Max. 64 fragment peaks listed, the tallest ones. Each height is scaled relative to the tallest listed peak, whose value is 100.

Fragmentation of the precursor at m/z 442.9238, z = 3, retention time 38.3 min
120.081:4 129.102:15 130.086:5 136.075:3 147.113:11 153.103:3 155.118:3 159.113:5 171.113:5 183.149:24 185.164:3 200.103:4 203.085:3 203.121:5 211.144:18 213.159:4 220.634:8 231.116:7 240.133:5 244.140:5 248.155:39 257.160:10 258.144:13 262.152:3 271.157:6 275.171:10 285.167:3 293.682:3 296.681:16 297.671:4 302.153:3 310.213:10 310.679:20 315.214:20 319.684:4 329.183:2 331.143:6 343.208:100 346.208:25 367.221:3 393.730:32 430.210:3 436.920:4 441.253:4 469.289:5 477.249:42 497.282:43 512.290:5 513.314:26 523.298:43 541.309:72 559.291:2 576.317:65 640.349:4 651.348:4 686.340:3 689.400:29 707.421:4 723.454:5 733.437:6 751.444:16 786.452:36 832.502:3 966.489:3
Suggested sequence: RSVPTPLVMAQK, probability 99%
PTMs: none | Formula: C58H103N17O16S | Calculated mass: 1325.7489 Da | Precursor mass error: +0.5 ppm | Bond coverage: 10 of 11
Annotated peaks:
120.081 4 unknown
129.102 15 y1-H2O
130.086 5 y1-NH3
136.075 3 unknown
147.113 11 y1
153.103 3 unknown
155.118 3 unknown
159.113 5 unknown
171.113 5 unknown
183.149 24 PL-CO internal
185.164 3 LV-CO internal
200.103 4 AQ internal
203.085 3 MA internal
203.121 5 VM-CO internal
211.144 18 PL internal
213.159 4 LV internal
220.634 8 b4^2
231.116 7 VM internal
240.133 5 unknown
244.140 5 b2
248.155 39 unknown
257.160 10 y2-H2O
258.144 13 y2-NH3
262.152 3 b5-H2O^2
271.157 6 b5^2
275.171 10 y2
285.167 3 unknown
293.682 3 unknown
296.681 16 unknown
297.671 4 unknown
302.153 3 VMA internal
310.213 10 PLV internal
310.679 20 b6-H2O^2
315.214 20 a3
319.684 4 b6^2
329.183 2 y3-NH3
331.143 6 MAQ internal
343.208 100 b3
346.208 25 y3
367.221 3 b7-H2O^2
393.730 32 y7^2
430.210 3 VMAQ internal
436.920 4 precursor-H2O^3
441.253 4 PLVM internal
469.289 5 unknown
477.249 42 y4
497.282 43 unknown
512.290 5 PLVMA internal
513.314 26 a5
523.298 43 b5-H2O
541.309 72 b5
559.291 2 y5-NH3
576.317 65 y5
640.349 4 PLVMAQ internal
651.348 4 unknown
686.340 3 unknown
689.400 29 y6
707.421 4 unknown
723.454 5 a7
733.437 6 b7-H2O
751.444 16 b7
786.452 36 y7
832.502 3 b8-H2O
966.489 3 unknown

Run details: Source species: Homo sapiens. Dissociation method: HCD.